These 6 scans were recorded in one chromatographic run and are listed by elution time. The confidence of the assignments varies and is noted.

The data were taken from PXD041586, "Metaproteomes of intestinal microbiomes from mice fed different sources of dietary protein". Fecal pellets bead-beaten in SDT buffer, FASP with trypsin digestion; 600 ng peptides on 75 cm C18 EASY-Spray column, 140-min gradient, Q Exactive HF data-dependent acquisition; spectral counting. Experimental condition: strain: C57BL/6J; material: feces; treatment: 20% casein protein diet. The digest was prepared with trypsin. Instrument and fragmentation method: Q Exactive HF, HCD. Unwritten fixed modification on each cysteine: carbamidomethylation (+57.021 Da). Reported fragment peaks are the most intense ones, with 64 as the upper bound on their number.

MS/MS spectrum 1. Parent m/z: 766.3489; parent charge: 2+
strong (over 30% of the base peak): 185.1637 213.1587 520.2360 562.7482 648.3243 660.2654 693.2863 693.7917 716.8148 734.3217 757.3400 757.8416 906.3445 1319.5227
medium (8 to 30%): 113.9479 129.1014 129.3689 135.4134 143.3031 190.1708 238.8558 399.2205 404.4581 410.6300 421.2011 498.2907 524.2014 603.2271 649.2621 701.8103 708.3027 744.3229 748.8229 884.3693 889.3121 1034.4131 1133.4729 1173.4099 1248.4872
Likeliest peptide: VLADVQPCHNNDK plus a sodium ion in place of a proton (+21.982 Da), site not determined
Match confidence: good
Next best: nothing close
Source protein: Mucin-2 (Fcgbp, E9Q9C6)
Precursor neutral mass: 1530.683 Da
Annotated peaks: 649.2621 -> y(5) | 906.3445 -> y(7) | 1034.4131 -> y(8) | 1133.4729 -> y(9) | 1248.4872 -> y(10) | 1319.5227 -> y(11) | 660.2654 -> y(11)²⁺ | 716.8148 -> y(12)²⁺ | 213.1587 -> b(2) | 399.2205 -> b(4) | 498.2907 -> b(5) | 693.2863 -> b(12)²⁺ | 129.1014 -> y(1)-H2O | 889.3121 -> y(7)-NH3 | 708.3027 -> y(12)-NH3²⁺ | 185.1637 -> a(2) | 757.3400 -> prec-H2O²⁺ | 757.8416 -> prec-NH3²⁺ | 693.7917 -> b(12)²⁺ iso1

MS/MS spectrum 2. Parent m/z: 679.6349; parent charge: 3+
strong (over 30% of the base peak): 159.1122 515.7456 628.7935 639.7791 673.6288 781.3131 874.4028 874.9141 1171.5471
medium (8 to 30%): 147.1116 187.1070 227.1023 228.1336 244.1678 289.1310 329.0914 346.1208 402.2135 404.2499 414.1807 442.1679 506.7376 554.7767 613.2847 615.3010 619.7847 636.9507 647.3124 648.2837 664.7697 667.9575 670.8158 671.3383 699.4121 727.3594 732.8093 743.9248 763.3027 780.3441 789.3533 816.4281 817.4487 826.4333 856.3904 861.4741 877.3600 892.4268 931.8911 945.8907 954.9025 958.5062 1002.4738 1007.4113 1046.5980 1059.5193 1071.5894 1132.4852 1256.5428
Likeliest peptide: ECGILADPEGPFRECHK, carrying a sodium ion in place of a proton (+21.982 Da) at an undetermined site
Match confidence: tentative
Next best: nothing close
Precursor neutral mass: 2035.883 Da
Annotated peaks: 147.1116 -> y(1) | 515.7456 -> y(8)²⁺ | 628.7935 -> y(10)²⁺ | 732.8093 -> y(12)²⁺ | 789.3533 -> y(13)²⁺ | 874.4028 -> y(15)²⁺ | 781.3131 -> b(7) | 1007.4113 -> b(9) | 877.3600 -> b(15)²⁺ | 945.8907 -> b(16)²⁺ | 506.7376 -> y(8)-H2O²⁺ | 619.7847 -> y(10)-H2O²⁺ | 780.3441 -> y(13)-H2O²⁺ | 329.0914 -> b(3)-H2O | 442.1679 -> b(4)-H2O | 763.3027 -> b(7)-H2O | 673.6288 -> prec-H2O³⁺ | 227.1023 -> int(PE)

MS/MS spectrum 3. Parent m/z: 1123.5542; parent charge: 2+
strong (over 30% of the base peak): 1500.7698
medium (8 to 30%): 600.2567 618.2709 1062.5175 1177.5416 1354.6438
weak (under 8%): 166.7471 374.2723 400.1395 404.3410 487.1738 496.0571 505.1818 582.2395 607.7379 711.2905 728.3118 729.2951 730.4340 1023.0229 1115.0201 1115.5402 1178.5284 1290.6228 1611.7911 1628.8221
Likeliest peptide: SDSQSLQPLLDCGDNEIKVK
Match confidence: good
Next best: nothing close
Modified residues: only the fixed ones
Molecular formula: C93H156N26O36S
Bond coverage: 8 of 19
Source protein: Pancreatic secretory granule membrane major glycoprotein GP2 (Gp2, Q9D733)
Precursor neutral mass: 2245.094 Da
Annotated peaks: 374.2723 -> y(3) | 730.4340 -> y(6) | 1062.5175 -> y(9) | 1177.5416 -> y(10) | 1290.6228 -> y(11) | 1500.7698 -> y(13) | 1628.8221 -> y(14) | 505.1818 -> b(5) | 618.2709 -> b(6) | 1611.7911 -> y(14)-NH3 | 400.1395 -> b(4)-H2O | 487.1738 -> b(5)-H2O | 600.2567 -> b(6)-H2O | 728.3118 -> b(7)-H2O | 729.2951 -> b(7)-NH3 | 1115.0201 -> prec-NH3²⁺

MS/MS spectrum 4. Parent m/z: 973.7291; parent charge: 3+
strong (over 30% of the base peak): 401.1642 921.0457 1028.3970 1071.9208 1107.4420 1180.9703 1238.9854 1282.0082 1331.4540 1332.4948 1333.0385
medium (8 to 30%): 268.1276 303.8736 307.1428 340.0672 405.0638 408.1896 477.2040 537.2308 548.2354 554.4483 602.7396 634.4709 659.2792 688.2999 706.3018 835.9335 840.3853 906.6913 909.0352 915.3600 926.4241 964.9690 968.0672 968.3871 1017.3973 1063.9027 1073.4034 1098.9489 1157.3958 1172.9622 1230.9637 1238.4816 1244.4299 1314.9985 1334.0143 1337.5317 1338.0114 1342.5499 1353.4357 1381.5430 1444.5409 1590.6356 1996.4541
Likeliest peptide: ASPTSDFASPTYDLISSGCCQDETCK with a sodium ion in place of a proton (+21.982 Da); the site is not settled
Match confidence: good
Next best: nothing close
Source protein: CUB and zona pellucida-like domain-containing protein 1 (Cuzd1, P70412)
Precursor neutral mass: 2918.165 Da
Annotated peaks: 307.1428 -> y(2) | 408.1896 -> y(3) | 537.2308 -> y(4) | 1157.3958 -> y(9) | 1244.4299 -> y(10) | 1331.4540 -> y(11) | 1444.5409 -> y(12) | 1028.3970 -> y(17)²⁺ | 1071.9208 -> y(18)²⁺ | 1107.4420 -> y(19)²⁺ | 1180.9703 -> y(20)²⁺ | 1238.4816 -> y(21)²⁺ | 1282.0082 -> y(22)²⁺ | 706.3018 -> b(7) | 688.2999 -> b(7)-H2O | 401.1642 -> int(PTSD) | 548.2354 -> int(PTSDF) | 1238.9854 -> y(21)²⁺ iso1

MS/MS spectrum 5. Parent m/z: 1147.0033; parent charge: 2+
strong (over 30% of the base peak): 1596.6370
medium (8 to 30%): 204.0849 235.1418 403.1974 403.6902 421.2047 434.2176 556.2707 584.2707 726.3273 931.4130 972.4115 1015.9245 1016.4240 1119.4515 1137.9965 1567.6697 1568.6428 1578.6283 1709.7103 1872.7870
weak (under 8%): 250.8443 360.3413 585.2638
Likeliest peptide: YVSAYIPDATWYDYETGEK with a sodium ion in place of a proton (+21.982 Da); the site is not settled
Match confidence: tentative
Next best: nothing close
Precursor neutral mass: 2291.992 Da
Annotated peaks: 434.2176 -> y(4) | 726.3273 -> y(6) | 1596.6370 -> y(13) | 1709.7103 -> y(14) | 1872.7870 -> y(15) | 972.4115 -> y(16)²⁺ | 1015.9245 -> y(17)²⁺ | 421.2047 -> b(4) | 584.2707 -> b(5) | 931.4130 -> b(8) | 1567.6697 -> b(13) | 1578.6283 -> y(13)-H2O | 403.1974 -> b(4)-H2O | 235.1418 -> a(2) | 556.2707 -> a(5) | 1137.9965 -> prec-H2O²⁺ | 1016.4240 -> y(17)²⁺ iso1

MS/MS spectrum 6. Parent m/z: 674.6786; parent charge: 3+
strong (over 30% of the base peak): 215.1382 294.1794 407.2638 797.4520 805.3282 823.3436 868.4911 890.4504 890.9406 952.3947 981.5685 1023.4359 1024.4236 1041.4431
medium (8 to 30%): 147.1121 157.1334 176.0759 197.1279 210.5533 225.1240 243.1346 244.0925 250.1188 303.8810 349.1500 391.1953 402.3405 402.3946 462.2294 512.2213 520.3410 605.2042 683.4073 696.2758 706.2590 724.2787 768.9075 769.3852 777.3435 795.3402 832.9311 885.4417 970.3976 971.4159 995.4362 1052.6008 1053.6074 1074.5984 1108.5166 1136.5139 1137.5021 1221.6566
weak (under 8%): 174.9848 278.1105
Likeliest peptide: ELDQDTVFALANYILFK + a sodium ion in place of a proton (+21.982 Da) (site open)
Match confidence: good
Next best: nothing close
Precursor neutral mass: 2021.014 Da
Annotated peaks: 147.1121 -> y(1) | 294.1794 -> y(2) | 407.2638 -> y(3) | 520.3410 -> y(4) | 683.4073 -> y(5) | 797.4520 -> y(6) | 868.4911 -> y(7) | 981.5685 -> y(8) | 1052.6008 -> y(9) | 768.9075 -> y(13)²⁺ | 832.9311 -> y(14)²⁺ | 890.4504 -> y(15)²⁺ | 243.1346 -> b(2) | 724.2787 -> b(6) | 823.3436 -> b(7) | 970.3976 -> b(8) | 1041.4431 -> b(9) | 225.1240 -> b(2)-H2O | 706.2590 -> b(6)-H2O | 805.3282 -> b(7)-H2O | 952.3947 -> b(8)-H2O | 1023.4359 -> b(9)-H2O | 1024.4236 -> b(9)-NH3 | 1136.5139 -> b(10)-H2O | 1137.5021 -> b(10)-NH3 | 215.1382 -> a(2) | 696.2758 -> a(6) | 795.3402 -> a(7) | 244.0925 -> int(DQ) | 250.1188 -> int(NY-CO) | 278.1105 -> int(NY) | 349.1500 -> int(ANY) | 391.1953 -> int(NYI) | 462.2294 -> int(LANY) | 1053.6074 -> y(9) iso1